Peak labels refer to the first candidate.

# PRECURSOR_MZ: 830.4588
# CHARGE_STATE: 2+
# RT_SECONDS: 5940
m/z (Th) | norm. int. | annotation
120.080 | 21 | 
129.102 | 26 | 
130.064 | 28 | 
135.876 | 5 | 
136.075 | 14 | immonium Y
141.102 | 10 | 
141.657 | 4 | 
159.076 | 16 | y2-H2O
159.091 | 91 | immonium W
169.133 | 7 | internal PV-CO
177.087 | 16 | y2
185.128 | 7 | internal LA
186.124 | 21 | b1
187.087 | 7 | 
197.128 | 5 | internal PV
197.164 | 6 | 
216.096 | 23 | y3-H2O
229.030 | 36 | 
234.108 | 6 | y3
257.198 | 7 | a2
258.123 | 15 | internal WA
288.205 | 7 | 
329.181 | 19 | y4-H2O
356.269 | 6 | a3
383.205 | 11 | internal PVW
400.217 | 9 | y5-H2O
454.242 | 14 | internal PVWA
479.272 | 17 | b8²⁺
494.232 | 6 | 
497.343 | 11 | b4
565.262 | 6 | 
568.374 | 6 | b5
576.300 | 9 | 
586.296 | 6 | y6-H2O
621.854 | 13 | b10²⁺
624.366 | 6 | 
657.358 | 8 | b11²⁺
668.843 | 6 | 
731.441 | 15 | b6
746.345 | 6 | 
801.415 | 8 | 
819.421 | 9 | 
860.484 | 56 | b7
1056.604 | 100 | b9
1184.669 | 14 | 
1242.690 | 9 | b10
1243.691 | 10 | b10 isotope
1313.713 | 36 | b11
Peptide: [Carbamidomethyl]-KVVLAYEPVWAIGTG 0.45; or K[Carbamidomethyl]VVLAYEPVWAIGTG 0.40
Too few site-determining ions to place the modification firmly.
From protein: Triosephosphate isomerase (TPI1, P60174); Taxon: Homo sapiens; Precursor neutral mass: 1658.903 Da

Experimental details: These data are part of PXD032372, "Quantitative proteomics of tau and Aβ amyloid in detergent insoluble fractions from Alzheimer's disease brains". The sample derives from Homo sapiens. Experimental condition: material: frontal cortex; clinical group: Alzheimer's disease. The peptides come from proteins digested with Lys-N. MS2 spectra: HCD, acquired on Orbitrap Eclipse.